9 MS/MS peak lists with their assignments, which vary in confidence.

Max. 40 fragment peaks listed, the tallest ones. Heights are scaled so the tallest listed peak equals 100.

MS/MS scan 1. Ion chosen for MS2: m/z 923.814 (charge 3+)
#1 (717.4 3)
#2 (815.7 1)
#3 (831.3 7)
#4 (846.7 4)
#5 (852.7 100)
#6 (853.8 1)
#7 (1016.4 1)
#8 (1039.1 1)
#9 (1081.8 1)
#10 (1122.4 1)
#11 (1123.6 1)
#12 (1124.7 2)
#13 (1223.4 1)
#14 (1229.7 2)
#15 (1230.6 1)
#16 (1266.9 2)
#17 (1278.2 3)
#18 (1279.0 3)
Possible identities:
1. DVPPLSETEATPVPIK(+8.01)DM(+15.99)EIAQTQK(+8.01) - 90%
Identified fragments:
ion	m/z
y(23)+++	852.7
y(23)++	1278.2

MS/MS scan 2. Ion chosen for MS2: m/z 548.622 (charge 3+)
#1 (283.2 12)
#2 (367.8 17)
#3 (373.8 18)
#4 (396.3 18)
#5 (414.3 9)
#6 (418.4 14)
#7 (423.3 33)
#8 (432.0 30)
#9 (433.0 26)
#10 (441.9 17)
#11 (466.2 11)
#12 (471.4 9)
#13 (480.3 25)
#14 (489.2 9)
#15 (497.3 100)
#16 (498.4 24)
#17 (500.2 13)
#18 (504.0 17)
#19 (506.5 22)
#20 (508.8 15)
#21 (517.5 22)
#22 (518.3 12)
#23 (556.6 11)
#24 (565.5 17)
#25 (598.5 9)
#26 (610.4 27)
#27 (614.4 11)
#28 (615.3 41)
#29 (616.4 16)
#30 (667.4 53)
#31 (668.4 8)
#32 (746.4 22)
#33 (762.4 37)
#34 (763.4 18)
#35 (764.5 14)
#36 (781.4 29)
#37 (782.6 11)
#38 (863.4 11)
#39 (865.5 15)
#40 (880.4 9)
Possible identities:
1. DR(+10.01)EGFFTNGLTLGAK(+8.01) - 99%
Identified fragments:
ion	m/z
y(3)	283.2
y(4)	396.3
b(7)-H2O++	423.3
y(9)++	441.9
y(5)-NH3 or b(8)-H2O++	480.3
b(8)++	489.2
y(5)	497.3
y(5) iso1	498.4
b(9)-H2O++	508.8
y(6)	610.4
b(5)	615.3
b(5) iso1	616.4
y(7)	667.4
y(7) iso1	668.4
b(6)	762.4
b(6) iso1	763.4
y(8)	781.4
y(8) iso1	782.6
b(7)	863.4
y(9)-NH3	865.5

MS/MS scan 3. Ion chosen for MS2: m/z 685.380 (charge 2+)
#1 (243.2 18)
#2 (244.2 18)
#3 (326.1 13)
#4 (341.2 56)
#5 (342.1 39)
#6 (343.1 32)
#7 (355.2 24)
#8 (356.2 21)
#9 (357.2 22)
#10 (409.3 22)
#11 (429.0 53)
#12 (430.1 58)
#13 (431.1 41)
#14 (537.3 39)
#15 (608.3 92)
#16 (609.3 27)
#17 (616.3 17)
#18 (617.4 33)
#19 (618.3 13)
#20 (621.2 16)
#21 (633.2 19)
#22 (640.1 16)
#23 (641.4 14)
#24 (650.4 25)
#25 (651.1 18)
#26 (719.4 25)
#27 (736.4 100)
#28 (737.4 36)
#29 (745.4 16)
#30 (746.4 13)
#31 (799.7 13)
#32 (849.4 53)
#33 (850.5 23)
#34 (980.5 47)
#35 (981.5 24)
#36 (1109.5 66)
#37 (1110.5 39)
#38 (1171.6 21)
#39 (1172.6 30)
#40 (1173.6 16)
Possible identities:
1. QK(+4.03)EMLQAQLDR(+6.02) - 99%
Identified fragments:
ion	m/z
b(2)-H2O	243.2
b(2)-NH3	244.2
y(3)	409.3
y(4)	537.3
y(5)	608.3
y(5) iso1	609.3
b(5)-H2O	616.3
y(6)-NH3	719.4
y(6)	736.4
y(6) iso1	737.4
b(6)-NH3	745.4
y(7)	849.4
y(7) iso1	850.5
y(8)	980.5
y(8) iso1	981.5
y(9)	1109.5
y(9) iso1	1110.5
b(10)-H2O	1171.6
b(10)-NH3	1172.6
b(10)-NH3 iso1	1173.6

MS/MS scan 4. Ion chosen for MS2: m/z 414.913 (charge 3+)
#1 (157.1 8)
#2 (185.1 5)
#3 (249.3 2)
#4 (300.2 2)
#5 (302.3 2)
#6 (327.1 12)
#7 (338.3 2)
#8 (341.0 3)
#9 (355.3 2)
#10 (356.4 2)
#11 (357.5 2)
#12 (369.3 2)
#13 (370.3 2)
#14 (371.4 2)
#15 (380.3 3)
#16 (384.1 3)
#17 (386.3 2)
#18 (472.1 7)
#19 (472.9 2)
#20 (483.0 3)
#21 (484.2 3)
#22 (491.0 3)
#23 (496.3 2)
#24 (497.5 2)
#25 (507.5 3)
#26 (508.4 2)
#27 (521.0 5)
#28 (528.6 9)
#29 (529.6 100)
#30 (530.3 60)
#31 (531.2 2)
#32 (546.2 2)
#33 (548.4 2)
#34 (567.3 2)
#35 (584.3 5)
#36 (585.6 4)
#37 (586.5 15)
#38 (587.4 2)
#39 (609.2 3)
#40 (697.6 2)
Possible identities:
1. ALDDMISTLK(+4.03)K(+4.03) - 99%
Identified fragments:
ion	m/z
a(2)	157.1
b(2)	185.1
y(4)++	249.3
y(9)++	529.6
b(5)	546.2
y(5)	584.3
y(10)++	586.5

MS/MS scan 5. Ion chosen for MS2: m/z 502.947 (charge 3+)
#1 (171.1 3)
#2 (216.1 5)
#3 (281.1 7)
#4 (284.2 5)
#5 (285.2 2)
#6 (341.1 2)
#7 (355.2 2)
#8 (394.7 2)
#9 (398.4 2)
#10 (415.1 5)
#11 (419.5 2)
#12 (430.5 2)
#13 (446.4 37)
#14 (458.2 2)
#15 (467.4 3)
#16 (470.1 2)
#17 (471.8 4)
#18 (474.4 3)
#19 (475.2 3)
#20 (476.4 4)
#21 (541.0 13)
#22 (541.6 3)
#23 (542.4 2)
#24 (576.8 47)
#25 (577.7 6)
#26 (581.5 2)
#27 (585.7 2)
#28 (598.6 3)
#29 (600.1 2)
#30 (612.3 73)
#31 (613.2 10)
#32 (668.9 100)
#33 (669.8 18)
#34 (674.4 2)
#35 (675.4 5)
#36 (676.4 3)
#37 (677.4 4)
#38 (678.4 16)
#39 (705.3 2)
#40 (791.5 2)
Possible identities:
1. GILAADESTGSIAK(+8.01)R(+10.01) - 90%
Identified fragments:
ion	m/z
b(2)	171.1
b(3)	284.2
b(4)	355.2
y(8)++	419.5
y(13)+++	446.4
b(10)++	458.2
y(10)++ or b(6)	541.0
y(11)++	576.8
y(12)++	612.3
y(13)++	668.9

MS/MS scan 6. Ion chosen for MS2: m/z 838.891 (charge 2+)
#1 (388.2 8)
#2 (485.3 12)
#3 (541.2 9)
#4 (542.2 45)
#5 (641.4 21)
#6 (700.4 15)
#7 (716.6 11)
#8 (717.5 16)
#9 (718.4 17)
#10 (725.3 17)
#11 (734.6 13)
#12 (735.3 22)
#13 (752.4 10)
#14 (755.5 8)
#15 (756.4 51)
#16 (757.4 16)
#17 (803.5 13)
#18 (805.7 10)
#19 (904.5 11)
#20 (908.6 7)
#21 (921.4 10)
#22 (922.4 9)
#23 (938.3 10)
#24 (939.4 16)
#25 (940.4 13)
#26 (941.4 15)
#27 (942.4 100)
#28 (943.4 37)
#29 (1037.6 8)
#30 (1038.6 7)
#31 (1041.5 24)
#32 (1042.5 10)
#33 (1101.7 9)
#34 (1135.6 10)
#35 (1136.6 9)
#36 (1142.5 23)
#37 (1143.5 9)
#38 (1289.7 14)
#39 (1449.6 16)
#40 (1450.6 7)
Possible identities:
1. NIC(+57.02)FTVWDVGGQDR(+10.01) - 99%
Identified fragments:
ion	m/z
b(3)	388.2
y(4)	485.3
y(5)	542.2
y(6)	641.4
b(6)-H2O	717.5
b(6)-NH3	718.4
y(12)++	725.3
b(6)	735.3
y(7)	756.4
y(7) iso1	757.4
b(7)-NH3	904.5
b(7)	921.4
y(8)	942.4
y(8) iso1	943.4
y(9)	1041.5
y(9) iso1	1042.5
b(9)	1135.6
b(9) iso1	1136.6
y(10)	1142.5
y(10) iso1	1143.5
y(11)	1289.7
y(12)	1449.6
y(12) iso1	1450.6

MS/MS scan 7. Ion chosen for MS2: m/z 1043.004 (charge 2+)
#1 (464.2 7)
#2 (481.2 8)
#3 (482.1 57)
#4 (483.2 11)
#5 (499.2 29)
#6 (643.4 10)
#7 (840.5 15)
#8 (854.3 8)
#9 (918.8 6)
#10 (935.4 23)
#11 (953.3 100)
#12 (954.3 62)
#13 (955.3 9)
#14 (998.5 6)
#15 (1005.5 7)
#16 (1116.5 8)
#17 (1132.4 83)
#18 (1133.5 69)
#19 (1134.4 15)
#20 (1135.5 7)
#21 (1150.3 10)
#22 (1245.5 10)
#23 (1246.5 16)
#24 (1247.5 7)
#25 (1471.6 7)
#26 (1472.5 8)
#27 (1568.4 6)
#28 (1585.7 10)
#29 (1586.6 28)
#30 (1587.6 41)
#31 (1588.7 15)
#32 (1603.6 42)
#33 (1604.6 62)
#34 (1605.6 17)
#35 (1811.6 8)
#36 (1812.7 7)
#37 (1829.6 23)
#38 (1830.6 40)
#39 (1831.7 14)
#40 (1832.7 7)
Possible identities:
1. R(+10.01)AEDGSVIDYELIDQDAR(+10.01) - 90%
Identified fragments:
ion	m/z
b(4)-H2O	464.2
y(4)-H2O	481.2
b(4)	482.1
b(4) iso1	483.2
y(4)	499.2
y(7)	840.5
b(9)-H2O	935.4
b(9)	953.3
b(9) iso1	954.3
b(10)	1116.5
y(9)	1132.4
y(9) iso1	1133.5
b(11)	1245.5
b(13)	1471.6
y(14)-H2O	1585.7
b(14)	1586.6
y(14)	1603.6
b(16)-H2O	1811.6
b(16)	1829.6

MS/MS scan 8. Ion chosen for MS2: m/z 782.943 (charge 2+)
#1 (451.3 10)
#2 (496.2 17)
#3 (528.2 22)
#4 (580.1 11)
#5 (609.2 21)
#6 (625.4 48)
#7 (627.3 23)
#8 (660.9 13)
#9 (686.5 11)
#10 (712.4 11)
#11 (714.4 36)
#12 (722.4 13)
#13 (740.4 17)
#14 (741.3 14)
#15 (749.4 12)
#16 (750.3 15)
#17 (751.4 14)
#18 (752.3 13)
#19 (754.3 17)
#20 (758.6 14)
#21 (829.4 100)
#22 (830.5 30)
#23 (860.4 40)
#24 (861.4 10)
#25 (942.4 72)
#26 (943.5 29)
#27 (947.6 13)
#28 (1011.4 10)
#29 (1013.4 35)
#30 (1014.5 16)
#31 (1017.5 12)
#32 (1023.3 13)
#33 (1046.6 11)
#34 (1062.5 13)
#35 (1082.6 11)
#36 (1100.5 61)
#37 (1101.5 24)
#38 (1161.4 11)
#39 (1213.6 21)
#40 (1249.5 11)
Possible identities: no peptide assigned

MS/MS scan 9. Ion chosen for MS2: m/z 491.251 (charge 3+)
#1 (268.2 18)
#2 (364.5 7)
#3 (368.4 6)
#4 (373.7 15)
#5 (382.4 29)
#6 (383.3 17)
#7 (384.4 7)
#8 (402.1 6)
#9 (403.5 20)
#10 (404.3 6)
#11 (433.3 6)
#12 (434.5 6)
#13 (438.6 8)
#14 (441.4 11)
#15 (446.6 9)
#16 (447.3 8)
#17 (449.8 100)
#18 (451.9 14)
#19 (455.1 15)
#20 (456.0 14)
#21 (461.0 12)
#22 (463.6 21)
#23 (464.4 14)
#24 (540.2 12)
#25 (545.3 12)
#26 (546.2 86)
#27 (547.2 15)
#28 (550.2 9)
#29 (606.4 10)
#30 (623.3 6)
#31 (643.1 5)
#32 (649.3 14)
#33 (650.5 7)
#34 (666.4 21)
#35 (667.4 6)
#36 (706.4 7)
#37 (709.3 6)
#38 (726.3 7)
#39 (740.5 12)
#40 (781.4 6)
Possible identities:
1. FLR(+6.02)ENPYYDSR(+6.02) - 99%
Identified fragments:
ion	m/z
y(2)	268.2
b(6)++	382.4
y(7)++	461.0
b(7)++	463.6
b(8)++	545.3
y(4)	546.2
y(4) iso1	547.2
y(9)++	606.4
b(5)	666.4
b(5) iso1	667.4
y(5)	709.3

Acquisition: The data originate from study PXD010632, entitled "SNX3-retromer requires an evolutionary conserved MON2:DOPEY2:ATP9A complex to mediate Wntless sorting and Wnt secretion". organism=Homo sapiens. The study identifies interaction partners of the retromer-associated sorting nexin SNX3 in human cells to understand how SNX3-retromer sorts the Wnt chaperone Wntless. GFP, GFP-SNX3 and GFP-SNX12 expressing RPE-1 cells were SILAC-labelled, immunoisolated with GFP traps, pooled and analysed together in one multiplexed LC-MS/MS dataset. Conditions of this sample: strain: RPE-1; material: cell lysate; extract: GFP nanotrap immunoprecipitation; silac channels: GFP (light), GFP-SNX3 (medium), GFP-SNX12 (heavy). The proteins had been digested by trypsin. Instrument: LTQ Orbitrap Velos; fragmentation: CID. Fragment tolerance: 0.5 m/z.